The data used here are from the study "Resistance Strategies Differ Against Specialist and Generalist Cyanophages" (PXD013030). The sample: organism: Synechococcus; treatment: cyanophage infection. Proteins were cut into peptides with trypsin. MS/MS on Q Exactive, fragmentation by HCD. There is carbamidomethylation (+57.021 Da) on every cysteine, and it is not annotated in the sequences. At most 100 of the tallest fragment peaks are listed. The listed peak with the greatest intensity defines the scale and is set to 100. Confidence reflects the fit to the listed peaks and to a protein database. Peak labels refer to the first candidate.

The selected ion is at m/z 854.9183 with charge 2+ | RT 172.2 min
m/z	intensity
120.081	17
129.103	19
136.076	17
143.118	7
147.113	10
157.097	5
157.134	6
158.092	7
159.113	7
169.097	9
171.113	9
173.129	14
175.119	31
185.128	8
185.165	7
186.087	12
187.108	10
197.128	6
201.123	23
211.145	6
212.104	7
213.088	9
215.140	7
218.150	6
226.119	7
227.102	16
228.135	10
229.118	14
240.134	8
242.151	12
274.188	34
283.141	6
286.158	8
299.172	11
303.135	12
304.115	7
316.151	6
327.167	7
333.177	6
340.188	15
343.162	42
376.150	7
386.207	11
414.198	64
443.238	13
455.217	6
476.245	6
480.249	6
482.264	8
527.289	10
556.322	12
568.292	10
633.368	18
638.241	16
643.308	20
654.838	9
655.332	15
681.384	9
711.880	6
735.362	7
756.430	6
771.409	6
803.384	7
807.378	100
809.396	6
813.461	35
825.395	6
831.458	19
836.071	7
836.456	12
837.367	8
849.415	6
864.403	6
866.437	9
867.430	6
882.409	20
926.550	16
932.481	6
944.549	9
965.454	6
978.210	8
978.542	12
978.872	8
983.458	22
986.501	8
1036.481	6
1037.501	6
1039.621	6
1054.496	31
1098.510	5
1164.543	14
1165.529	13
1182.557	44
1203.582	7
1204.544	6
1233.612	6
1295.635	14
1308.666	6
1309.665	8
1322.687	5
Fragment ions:
| m/z | ion |
|---|---|
| 175.119 | y1 |
| 274.188 | y2 |
| 476.245 | y4 |
| 825.395 | y6 |
| 882.409 | y7 |
| 983.458 | y8 |
| 1054.496 | y9 |
| 1182.557 | y10 |
| 1295.635 | y11 |
| 229.118 | b2 |
| 343.162 | b3 |
| 414.198 | b4 |
| 527.289 | b5 |
| 158.092 | y1-NH3 |
| 807.378 | y6-H2O |
| 864.403 | y7-H2O |
| 965.454 | y8-H2O |
| 1036.481 | y9-H2O |
| 1164.543 | y10-H2O |
| 1165.529 | y10-NH3 |
| 866.437 | b9-H2O |
| 867.430 | b9-NH3 |
| 201.123 | a2 |
| 157.134 | internal AI-CO |
| 185.128 | internal AI |
| 186.087 | internal NA |
| 228.135 | internal LN |
| 242.151 | internal IQ |
| 299.172 | internal LNA |
| 120.081 | immonium F |
Candidate peptides:
- DLNAIQATGW[+15.9949]FSDVR, favoured, 70%
Observed mass: 1707.822 Da